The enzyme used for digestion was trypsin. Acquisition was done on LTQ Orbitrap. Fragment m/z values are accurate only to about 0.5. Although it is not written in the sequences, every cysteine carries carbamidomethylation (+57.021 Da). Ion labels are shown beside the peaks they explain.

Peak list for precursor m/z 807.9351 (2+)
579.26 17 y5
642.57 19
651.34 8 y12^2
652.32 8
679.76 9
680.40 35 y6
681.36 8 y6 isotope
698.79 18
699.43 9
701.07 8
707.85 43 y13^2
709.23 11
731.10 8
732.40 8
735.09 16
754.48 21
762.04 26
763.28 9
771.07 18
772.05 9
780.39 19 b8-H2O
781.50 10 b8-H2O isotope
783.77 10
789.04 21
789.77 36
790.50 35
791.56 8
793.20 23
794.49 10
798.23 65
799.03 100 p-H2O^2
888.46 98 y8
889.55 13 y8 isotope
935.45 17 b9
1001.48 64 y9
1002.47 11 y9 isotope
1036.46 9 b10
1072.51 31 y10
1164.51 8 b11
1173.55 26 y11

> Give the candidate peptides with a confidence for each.
AELQTALAHTQQAAR(+6)
ID confidence: 99%

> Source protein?
Golgin subfamily A member 2 (Golga2, Q921M4), residues 231 to 245.

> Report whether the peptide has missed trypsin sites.
It has none.